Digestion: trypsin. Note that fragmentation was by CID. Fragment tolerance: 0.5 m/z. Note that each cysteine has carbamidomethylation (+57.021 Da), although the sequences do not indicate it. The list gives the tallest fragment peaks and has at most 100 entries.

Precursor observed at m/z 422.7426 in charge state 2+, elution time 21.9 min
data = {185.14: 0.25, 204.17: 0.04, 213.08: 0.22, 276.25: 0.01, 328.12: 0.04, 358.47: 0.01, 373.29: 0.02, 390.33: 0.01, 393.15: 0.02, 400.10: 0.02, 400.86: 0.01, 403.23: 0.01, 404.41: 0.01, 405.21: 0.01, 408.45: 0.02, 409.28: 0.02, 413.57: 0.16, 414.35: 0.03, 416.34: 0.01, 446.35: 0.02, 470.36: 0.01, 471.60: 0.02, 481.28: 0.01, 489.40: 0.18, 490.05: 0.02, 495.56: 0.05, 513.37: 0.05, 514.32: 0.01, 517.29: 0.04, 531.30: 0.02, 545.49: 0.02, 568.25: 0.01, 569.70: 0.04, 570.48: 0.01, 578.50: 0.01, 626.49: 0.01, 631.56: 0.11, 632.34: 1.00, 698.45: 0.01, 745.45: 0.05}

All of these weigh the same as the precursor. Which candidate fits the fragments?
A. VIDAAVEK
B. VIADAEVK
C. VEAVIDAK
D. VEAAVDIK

Option A: VIDAAVEK.

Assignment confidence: 99%
Marked peaks:
185.14	a2
213.08	b2
328.12	b3
413.57	precursor-H2O++
446.35	y4
517.29	y5
632.34	y6
745.45	y7